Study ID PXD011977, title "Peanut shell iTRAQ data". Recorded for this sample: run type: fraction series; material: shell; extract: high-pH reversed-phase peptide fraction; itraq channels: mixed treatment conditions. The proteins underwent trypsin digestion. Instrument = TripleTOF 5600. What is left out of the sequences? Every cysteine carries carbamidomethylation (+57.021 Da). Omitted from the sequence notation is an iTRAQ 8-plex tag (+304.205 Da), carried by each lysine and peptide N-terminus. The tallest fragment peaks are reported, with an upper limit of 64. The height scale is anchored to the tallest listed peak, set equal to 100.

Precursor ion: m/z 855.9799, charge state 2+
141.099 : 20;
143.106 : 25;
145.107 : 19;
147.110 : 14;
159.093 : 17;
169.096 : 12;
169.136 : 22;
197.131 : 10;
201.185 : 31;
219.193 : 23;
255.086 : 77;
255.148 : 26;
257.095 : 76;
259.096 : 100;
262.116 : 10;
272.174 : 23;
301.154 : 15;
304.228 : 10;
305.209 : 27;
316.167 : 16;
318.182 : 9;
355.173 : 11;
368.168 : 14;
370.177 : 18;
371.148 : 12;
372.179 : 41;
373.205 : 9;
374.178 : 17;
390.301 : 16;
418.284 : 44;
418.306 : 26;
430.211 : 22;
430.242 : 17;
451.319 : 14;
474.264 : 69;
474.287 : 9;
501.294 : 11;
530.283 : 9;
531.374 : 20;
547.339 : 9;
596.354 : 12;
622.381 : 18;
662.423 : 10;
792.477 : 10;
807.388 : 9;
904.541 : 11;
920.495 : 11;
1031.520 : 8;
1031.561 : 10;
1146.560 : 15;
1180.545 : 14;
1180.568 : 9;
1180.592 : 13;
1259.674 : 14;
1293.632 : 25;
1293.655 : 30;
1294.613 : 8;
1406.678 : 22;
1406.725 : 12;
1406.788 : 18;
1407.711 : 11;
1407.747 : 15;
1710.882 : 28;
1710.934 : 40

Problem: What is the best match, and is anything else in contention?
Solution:
#1 IIMELFADTTPR (firm, 99%)

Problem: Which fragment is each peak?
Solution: 474.264 [y4], 1710.934 [prec], 1293.655 [y11], 255.148 [y2-NH3], 272.174 [y2], 531.374 [b2], 390.301 [a1], 904.541 [b5], 920.495 [y8], 662.423 [b3], 807.388 [y7], 1180.568 [y10], 1031.520 [y9-H2O]

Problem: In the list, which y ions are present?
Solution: y2, y4, y7, y8, y10 and y11.

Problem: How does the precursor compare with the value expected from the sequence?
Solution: The expected m/z is 855.9737, making the error +7.2 ppm.